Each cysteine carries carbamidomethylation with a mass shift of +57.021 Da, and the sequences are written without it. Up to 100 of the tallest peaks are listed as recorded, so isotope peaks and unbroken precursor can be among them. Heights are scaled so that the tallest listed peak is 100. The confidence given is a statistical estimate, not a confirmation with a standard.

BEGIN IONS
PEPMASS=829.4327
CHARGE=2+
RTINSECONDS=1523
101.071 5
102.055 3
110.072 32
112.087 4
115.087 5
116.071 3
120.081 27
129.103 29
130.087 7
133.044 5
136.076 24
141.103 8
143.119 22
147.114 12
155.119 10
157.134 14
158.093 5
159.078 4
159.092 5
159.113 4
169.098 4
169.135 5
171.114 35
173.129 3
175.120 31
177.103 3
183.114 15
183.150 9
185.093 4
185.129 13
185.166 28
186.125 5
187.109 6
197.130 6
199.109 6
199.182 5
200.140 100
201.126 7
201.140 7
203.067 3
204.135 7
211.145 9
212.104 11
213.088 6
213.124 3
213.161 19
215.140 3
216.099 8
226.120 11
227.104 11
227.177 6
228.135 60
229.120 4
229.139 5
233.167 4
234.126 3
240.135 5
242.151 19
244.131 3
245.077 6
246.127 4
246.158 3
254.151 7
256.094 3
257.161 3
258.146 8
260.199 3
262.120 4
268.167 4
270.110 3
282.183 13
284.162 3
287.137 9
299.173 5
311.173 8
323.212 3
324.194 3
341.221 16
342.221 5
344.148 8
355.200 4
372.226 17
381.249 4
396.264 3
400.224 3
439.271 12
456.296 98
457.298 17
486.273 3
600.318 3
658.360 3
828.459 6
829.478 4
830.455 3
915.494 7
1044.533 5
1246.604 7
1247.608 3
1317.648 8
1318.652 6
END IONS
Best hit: NLIASDESGLSDPLAR, very high, 99%
Monoisotopic mass: 1656.8319 Da | Mass error: +11.4 ppm | Share of listed intensity explained: 41% | Cleavages seen: 9 of 15 | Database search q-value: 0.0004 | Stretches of unproven order: N1-L2, S5-D6, S8-L10, S11-D12, P13-L14
Annotation:
102.06 → immonium E
112.09 → immonium R-NH3
158.09 → y1-NH3
175.12 → y1
200.14 → a2
228.14 → b2
229.14 → b2 13C
240.14 → SGL-H2O internal
246.16 → y2
258.15 → SGL internal
282.18 → PLA internal
323.21 → b3-H2O
324.19 → b3-NH3
341.22 → b3
342.22 → b3 13C
439.27 → y4-NH3
456.30 → y4
457.30 → y4 13C
658.36 → y6
915.49 → y9
1044.53 → y10
1246.60 → y12
1247.61 → y12 13C
1317.65 → y13
1318.65 → y13 13C

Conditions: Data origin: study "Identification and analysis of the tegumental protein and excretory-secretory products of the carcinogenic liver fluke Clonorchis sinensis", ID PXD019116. The study covers Rattus norvegicus and Clonorchis sinensis. Sample conditions: time: adult stage. Protease used: trypsin. The peptides were measured on LTQ Orbitrap Elite.